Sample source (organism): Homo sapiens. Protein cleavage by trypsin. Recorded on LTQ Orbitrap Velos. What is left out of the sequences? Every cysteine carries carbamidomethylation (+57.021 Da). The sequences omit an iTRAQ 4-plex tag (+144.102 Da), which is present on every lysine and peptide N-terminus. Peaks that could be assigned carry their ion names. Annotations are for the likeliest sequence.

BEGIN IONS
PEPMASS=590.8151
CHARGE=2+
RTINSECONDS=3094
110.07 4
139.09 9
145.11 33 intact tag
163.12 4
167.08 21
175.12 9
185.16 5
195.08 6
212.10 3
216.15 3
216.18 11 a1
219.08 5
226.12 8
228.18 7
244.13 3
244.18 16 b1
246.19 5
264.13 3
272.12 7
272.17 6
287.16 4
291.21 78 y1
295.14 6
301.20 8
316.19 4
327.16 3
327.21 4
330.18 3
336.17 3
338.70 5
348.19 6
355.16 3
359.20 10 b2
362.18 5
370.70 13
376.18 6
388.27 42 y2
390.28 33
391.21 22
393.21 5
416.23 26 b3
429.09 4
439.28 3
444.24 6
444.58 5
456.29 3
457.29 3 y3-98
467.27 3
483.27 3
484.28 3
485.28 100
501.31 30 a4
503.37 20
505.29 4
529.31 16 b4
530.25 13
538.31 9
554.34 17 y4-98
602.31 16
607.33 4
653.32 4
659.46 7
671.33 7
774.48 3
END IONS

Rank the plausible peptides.
VDGLPS(+79.97)PK - 99%

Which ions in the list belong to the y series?
y1 and y2.

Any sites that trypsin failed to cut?
No, none.

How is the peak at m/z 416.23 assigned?
The signal at m/z 416.23 corresponds to b3, namely the first 3 residues (VDG), charge 1+.